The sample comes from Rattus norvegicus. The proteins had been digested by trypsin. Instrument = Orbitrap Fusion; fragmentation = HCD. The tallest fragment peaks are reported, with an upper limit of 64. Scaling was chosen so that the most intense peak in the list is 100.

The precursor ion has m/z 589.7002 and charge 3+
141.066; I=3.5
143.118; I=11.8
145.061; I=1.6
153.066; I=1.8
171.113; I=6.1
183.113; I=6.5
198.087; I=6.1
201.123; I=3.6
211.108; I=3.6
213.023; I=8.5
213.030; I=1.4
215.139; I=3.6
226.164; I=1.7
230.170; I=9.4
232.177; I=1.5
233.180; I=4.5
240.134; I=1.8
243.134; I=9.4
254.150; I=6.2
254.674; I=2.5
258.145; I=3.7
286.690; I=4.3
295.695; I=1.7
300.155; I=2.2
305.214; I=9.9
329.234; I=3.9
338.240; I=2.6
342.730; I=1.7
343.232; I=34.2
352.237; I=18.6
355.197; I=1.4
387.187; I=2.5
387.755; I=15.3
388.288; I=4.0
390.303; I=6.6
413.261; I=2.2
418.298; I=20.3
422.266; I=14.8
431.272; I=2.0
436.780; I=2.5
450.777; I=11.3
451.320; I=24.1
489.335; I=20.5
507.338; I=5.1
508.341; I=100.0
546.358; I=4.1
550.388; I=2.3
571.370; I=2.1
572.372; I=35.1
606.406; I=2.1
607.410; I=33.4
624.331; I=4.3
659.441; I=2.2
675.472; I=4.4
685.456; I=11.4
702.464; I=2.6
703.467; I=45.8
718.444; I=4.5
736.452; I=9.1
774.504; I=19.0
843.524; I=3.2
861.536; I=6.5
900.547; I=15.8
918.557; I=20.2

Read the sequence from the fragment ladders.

Given a precursor m/z of 589.7002 and a charge of 3+, the neutral mass equals 1766.079 Da.

y ladder (C-terminus first), start = water + proton (19.018):
y1 451.320: +432.302 = K(+304.21)
y2 508.341: +57.021 = G
y3 607.410: +99.069 = V
y4 736.452: +129.042 = E
From the last y ion up to MH+: 1030.63 = residues left unassigned

b-ion ladder, read starting at the N-terminus, from a single proton (1.007):
b1 418.298: +417.291 = L/I with the terminal +304.21
b2 489.335: +71.037 = A
b4 703.467: +214.132 = perhaps L/I + T (order unknown)
b5 774.504: +71.037 = A
b6 861.536: +87.032 = S
b7 918.557: +57.021 = G

From b 918.557, y 736.452 and the neutral mass: 113.08 = L/I

Combined: [+304.2071]-LA[214.132]ASGLEVGK[+304.2071]. These steps give only the mass of each gap. Mass does not tell L from I, so L stands for either.

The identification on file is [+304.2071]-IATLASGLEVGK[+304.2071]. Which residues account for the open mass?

- TL: calculated 214.132, observed 214.132
Whole peptide: calculated 1766.080 Da, measured 1766.079.

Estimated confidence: 99%
Annotation: 143.118 int. GL-CO; 145.061 int. SG; 171.113 int. GL; 215.139 int. TL; 226.164 y1++; 240.134 int. SGL-H2O; 243.134 int. LE; 254.674 y2++; 258.145 int. SGL; 295.695 y3-NH3++; 300.155 int. GLE; 305.214 tag ion; 387.187 int. SGLE; 390.303 a1; 418.298 b1; 451.320 y1; 489.335 b2; 508.341 y2; 572.372 b3-H2O; 607.410 y3; 675.472 a4; 685.456 b4-H2O; 703.467 b4; 718.444 y4-H2O; 736.452 y4; 774.504 b5; 843.524 b6-H2O; 861.536 b6; 900.547 b7-H2O; 918.557 b7